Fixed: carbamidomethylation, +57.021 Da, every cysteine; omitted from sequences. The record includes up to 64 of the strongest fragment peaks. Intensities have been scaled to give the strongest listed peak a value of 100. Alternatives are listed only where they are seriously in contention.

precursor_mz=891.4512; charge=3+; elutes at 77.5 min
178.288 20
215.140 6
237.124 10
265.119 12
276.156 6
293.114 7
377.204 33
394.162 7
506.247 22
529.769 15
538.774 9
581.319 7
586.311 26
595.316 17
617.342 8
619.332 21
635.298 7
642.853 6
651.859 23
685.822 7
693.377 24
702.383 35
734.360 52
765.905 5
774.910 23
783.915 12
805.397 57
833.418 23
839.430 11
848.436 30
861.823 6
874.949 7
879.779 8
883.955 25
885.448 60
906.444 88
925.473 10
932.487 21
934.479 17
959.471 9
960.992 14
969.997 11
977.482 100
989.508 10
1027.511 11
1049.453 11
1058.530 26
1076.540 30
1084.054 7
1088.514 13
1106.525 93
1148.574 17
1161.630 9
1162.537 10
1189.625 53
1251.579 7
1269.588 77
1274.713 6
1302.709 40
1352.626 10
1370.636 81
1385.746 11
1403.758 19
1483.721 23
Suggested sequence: FRELASEVGSLLTYEATADLETEK
Est. probability: 99%
Other possibilities: none in contention
PTMs: none | Chemical formula: C117H186N28O43 | Calculated monoisotopic mass: 2671.3229 Da | Matched intensity: 95% | Bond coverage: 17 of 23 | Protein match: Uracil phosphoribosyltransferase (upp, P0A8F2) | Order not fixed by the main ion series: F1-A5, S6-E7, E23-K24
What each peak is: 215.140 internal-LT, 237.124 internal-TY-CO, 265.119 internal-TY, 276.156 y2, 293.114 internal-YE, 377.204 y3, 394.162 internal-TYE, 506.247 y4, 529.769 b10-H2O++, 538.774 b10++, 586.311 b11-H2O++, 595.316 b11++, 617.342 b5, 619.332 y5, 635.298 y11++, 642.853 b12-H2O++, 651.859 b12++, 685.822 y12++, 693.377 b13-H2O++, 702.383 b13++, 734.360 y6, 774.910 b14-H2O++, 783.915 b14++, 805.397 y7, 833.418 b7, 839.430 b15-H2O++, 848.436 b15++, 874.949 b16-H2O++, 883.955 b16++, 885.448 parent-H2O+++, 906.444 y8, 925.473 b17-H2O++, 932.487 b8, 934.479 b17++, 959.471 y9-H2O, 960.992 b18-H2O++, 969.997 b18++, 977.482 y9, 989.508 b9, 1027.511 b19++, 1058.530 b10-H2O, 1076.540 b10, 1084.054 b20++, 1088.514 y10-H2O, 1106.525 y10, 1148.574 b21++, 1161.630 a11, 1189.625 b11, 1251.579 y11-H2O, 1269.588 y11, 1274.713 a12, 1302.709 b12, 1352.626 y12-H2O, 1370.636 y12, 1385.746 b13-H2O, 1403.758 b13, 1483.721 y13

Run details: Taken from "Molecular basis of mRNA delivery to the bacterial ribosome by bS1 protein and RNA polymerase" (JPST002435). The origin of the sample is Escherichia coli. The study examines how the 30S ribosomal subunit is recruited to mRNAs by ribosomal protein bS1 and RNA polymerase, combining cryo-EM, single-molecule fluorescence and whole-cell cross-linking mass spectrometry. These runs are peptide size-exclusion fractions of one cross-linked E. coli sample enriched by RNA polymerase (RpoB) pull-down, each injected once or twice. Experimental condition: fraction: peptide SEC fraction 7. The peptides come from proteins digested with trypsin. The measurements used Orbitrap Fusion Lumos as the mass spectrometer and HCD for fragmentation.